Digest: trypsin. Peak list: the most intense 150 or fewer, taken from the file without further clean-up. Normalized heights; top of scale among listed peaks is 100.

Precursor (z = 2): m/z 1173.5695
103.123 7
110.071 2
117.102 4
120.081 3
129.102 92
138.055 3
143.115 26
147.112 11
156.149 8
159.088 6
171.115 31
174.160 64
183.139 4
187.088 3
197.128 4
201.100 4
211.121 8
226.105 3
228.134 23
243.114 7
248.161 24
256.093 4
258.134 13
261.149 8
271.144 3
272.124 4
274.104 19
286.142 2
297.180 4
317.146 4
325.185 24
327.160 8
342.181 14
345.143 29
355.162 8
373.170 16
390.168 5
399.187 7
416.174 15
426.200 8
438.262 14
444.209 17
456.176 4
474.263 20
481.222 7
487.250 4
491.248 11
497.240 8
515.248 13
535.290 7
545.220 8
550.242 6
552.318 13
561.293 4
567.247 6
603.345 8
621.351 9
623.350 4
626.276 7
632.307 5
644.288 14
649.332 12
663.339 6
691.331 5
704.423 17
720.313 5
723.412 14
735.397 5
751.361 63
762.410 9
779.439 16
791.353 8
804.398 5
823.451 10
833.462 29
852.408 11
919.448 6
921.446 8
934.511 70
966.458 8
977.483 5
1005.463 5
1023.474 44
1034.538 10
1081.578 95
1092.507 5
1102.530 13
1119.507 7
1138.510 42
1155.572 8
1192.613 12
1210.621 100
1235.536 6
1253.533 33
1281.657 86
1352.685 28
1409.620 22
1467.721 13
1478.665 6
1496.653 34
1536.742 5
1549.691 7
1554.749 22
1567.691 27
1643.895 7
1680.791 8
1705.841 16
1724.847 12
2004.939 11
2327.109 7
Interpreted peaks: 147.112 [y1], 491.248 [y4], 751.361 [y6], 852.408 [y7], 966.458 [y8], 1023.474 [y9], 1138.510 [y10], 1253.533 [y11], 1409.620 [y13], 1496.653 [y14], 1567.691 [y15], 1680.791 [y16], 2004.939 [y19], 228.134 [b2], 342.181 [b3], 552.318 [b5], 779.439 [b7], 129.102 [y1-H2O], 1005.463 [y9-H2O], 1235.536 [y11-H2O], 1478.665 [y14-H2O], 1549.691 [y15-H2O], 535.290 [b5-NH3], 649.332 [b6-NH3], 762.410 [b7-NH3], 833.462 [b8-NH3], 272.124 [internal GVD], 325.185 [internal NPL], 345.143 [internal ETN], 390.168 [internal PYE]
Peptide matches:
* VQNPLNLASGVDN(+0.98)GNTPYETNK 98%
Modifications: deamidation on N13
Mass error: +4.6 ppm
Observed mass: 2345.124 Da
Residues whose order the peaks leave open: V1-Q2, P4-L5, G10-V11, P17-Y18, E19-N21